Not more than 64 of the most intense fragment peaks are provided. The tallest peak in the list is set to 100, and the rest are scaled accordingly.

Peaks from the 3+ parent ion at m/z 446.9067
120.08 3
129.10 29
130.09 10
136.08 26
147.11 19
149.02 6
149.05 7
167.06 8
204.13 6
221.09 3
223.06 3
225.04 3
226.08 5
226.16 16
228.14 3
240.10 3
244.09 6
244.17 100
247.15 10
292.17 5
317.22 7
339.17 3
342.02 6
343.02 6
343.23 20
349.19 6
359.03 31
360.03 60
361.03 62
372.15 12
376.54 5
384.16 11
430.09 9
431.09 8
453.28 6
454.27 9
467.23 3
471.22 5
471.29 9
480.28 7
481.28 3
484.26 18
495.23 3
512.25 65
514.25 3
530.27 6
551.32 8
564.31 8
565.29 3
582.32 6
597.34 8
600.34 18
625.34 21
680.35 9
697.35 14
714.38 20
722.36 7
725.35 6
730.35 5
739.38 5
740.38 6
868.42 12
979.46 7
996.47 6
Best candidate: KYGYLNEQVPK
Certainty: confident
Modifications: none; Formula: C62H95N15O18; Precursor error: +0.2 ppm; Matched intensity: 62%; Backbone bonds with an ion: 9 of 10; Protein match: Matrix metalloproteinase-28 (MMP28, Q9H239); Location: 42-52; Precursor neutral mass: 1337.698 Da
Peaks accounted for: 244.17 -> y2, 512.25 -> b4, 129.10 -> y1-H2O, 136.08 -> Imm-Y, 625.34 -> b5, 343.23 -> y3, 714.38 -> y6, 147.11 -> y1, 484.26 -> a4, 600.34 -> y5, 226.16 -> y2-H2O, 697.35 -> y6-NH3, 868.42 -> b7, 372.15 -> internal NEQ, 384.16 -> internal YGY, 130.09 -> y1-NH3, 454.27 -> y4-NH3, 471.29 -> y4, 597.34 -> a5, 979.46 -> b8-NH3, 722.36 -> b6-NH3, 996.47 -> b8, 244.09 -> internal NE, 582.32 -> y5-H2O, 349.19 -> b3, 453.28 -> y4-H2O, 739.38 -> b6, 292.17 -> b2, 471.22 -> internal NEQV, 226.08 -> internal NE-H2O, 228.14 -> internal LN, 495.23 -> b4-NH3, 221.09 -> internal YG

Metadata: Sample source (organism): Homo sapiens. How were the ions fragmented? By HCD.